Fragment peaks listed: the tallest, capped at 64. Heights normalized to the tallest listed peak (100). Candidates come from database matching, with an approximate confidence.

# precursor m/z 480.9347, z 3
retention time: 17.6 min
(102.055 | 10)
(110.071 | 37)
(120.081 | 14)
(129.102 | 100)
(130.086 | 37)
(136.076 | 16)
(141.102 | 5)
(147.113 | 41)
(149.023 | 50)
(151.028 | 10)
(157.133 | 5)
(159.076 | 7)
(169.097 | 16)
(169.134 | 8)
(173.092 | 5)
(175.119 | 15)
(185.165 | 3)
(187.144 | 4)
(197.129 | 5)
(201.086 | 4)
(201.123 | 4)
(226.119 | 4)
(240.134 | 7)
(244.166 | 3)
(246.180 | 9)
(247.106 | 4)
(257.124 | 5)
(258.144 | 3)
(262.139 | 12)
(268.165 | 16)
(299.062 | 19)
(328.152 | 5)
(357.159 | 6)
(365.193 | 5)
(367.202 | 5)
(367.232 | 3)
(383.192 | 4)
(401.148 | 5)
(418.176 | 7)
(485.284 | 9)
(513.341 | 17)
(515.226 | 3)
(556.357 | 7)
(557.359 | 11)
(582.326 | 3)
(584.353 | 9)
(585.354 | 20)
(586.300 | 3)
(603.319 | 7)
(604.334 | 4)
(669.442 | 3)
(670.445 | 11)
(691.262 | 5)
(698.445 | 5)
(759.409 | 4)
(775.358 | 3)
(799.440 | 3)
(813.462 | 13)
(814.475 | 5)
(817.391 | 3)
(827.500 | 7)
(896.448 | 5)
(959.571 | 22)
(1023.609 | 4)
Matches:
1. KEC[Carbamidomethyl]PVGEKPAVVK	99%
Mods: carbamidomethylation on C3 | Molecular formula: C63H109N17O19S | Calculated monoisotopic mass: 1439.7806 Da | Precursor mass error: +1.1 ppm | Bonds covered: 7 of 12 | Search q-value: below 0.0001 | Source protein: 40S ribosomal protein S15 (G4VJN9) | Protein's organism: Schistosoma mansoni | Observed mass: 1439.782 Da | Order not shown by the fragments: K1-E2, G6-K8, P9-V11
Fragment matches: imm(E) (102.06), y1-H2O (129.10), y1-NH3 (130.09), y1 (147.11), b2-H2O (240.13), y2 (246.18), b2 (258.14), b3-NH3 (401.15), b3 (418.18), y5 (513.34), b4 (515.23), y8 (827.50), y10 (1023.61)

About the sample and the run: Taxon: Schistosoma mansoni. Experimental condition: material: male posterior third (back end); time: adult, 45 days after mouse infection; sex: male. Digested with trypsin.